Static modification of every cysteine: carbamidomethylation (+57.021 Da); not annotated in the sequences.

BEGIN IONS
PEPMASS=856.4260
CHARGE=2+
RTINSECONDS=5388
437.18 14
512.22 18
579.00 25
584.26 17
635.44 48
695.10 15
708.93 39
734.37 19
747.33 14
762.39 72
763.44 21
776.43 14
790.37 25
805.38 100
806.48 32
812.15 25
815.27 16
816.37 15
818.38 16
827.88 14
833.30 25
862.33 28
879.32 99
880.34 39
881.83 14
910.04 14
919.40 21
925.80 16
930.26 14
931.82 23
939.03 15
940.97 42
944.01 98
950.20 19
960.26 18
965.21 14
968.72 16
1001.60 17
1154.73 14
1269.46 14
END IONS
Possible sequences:
- [+42.0106]-SRPEHIAPPEIFYN [very high, 99%]
PTMs: acetylation on the N-terminus | Elemental formula: C79H114N20O23 | Monoisotopic mass: 1710.8366 Da | Share of listed intensity explained: 44% | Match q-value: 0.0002 | Source protein: 18S rRNA (guanine-N(7))-methyltransferase bud23 (bud23, Q10162) | Protein positions: 2-15 | Organism: Schizosaccharomyces pombe | Measured neutral mass: 1710.837 Da | Residues whose order the peaks leave open: S1-E4, H5-I6, P9-I11
Assigned peaks:
m/z 512.22: b4
m/z 635.44: b11^2+
m/z 708.93: b12^2+
m/z 734.37: a6
m/z 762.39: b6
m/z 763.44: b6 M+1
m/z 790.37: b13^2+
m/z 815.27: b7-H2O
m/z 833.30: b7
m/z 862.33: y7-NH3
m/z 879.32: y7
m/z 880.34: y7 M+1
m/z 930.26: b8
m/z 950.20: y8
m/z 1269.46: b11

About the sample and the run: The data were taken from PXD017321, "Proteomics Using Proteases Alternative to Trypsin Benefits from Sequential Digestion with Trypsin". The sample was taken from Schizosaccharomyces pombe OY26. Sample details: strain: oy26; material: whole cell lysate; extract: in-gel digest with AspN. The proteins had been digested by Asp-N. Fragmentation by CID; spectra measured on LTQ Orbitrap Elite. Low-resolution MS/MS; allow 0.5 m/z on fragment masses.